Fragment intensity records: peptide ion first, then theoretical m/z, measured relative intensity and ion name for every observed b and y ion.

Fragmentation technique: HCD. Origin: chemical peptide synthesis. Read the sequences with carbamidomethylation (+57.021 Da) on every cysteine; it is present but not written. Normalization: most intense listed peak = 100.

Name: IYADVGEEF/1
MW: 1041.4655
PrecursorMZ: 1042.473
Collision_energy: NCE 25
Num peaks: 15
166.086 5 y1
277.155 38 b2
295.129 14 y2
348.192 15 b3
424.171 6 y3
463.219 100 b4
481.193 15 y4
562.287 80 b5
580.261 48 y5
619.309 33 b6
695.288 24 y6
748.351 76 b7
766.325 31 y7
877.394 67 b8
929.389 9 y8

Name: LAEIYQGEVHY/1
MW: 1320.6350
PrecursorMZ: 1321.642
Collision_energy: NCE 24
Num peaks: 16
314.171 5 b3
319.140 19 y2
418.208 13 y3
427.255 5 b4
547.251 7 y4
590.318 6 b5
604.273 41 y5
718.377 10 b6
732.331 17 y6
775.398 6 b7
895.394 28 y7
904.441 40 b8
1003.509 64 b9
1008.479 15 y8
1137.521 9 y9
1140.568 100 b10

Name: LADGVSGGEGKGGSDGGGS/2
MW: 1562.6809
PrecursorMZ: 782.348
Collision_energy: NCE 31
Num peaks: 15
185.128 23 b2
300.155 21 b3
357.177 27 b4
456.245 16 b5
543.277 5 b6
593.216 6 y8
721.311 7 y9
778.333 21 y10
907.375 10 y11
964.397 19 y12
1021.418 42 y13
1108.450 100 y14
1207.519 8 y15
1264.540 8 y16
1379.567 12 y17

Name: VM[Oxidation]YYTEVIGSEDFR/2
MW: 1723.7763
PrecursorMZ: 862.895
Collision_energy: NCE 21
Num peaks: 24
175.119 3 y1
247.111 53 b2
322.187 14 y2
410.174 33 b3
437.214 8 y3
566.257 7 y4
573.238 20 b4
653.289 20 y5
674.285 7 b5
710.310 100 y6
739.844 7 y12++
803.328 25 b6
813.361 12 y13++
823.394 67 y7
902.396 34 b7
922.463 35 y8
1015.480 29 b8
1051.505 30 y9
1072.502 8 b9
1152.553 62 y10
1288.577 3 b11
1315.616 35 y11
1403.604 3 b12
1478.680 90 y12

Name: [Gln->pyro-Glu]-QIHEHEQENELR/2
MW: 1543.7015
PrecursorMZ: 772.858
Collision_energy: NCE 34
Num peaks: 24
175.119 30 y1
225.123 2 b2
288.203 37 y2
362.182 100 b3
417.246 5 y3
491.225 60 b4
527.749 14 y8++
531.289 18 y4
564.739 6 b9++
592.271 3 y9++
628.284 23 b5
629.260 10 b10++
660.331 14 y5
660.800 27 y10++
757.326 17 b6
788.390 37 y6
885.385 6 b7
917.432 55 y7
1014.428 7 b8
1054.491 78 y8
1128.470 4 b9
1183.534 32 y9
1257.513 8 b10
1370.597 3 b11

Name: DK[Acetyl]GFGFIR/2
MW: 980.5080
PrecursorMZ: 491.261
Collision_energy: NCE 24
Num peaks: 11
175.119 4 y1
286.140 32 b2
288.203 4 y2
343.161 13 b3
433.748 8 y7++
435.271 3 y3
490.230 2 b4
492.293 21 y4
639.361 13 y5
694.320 1 b6
696.383 100 y6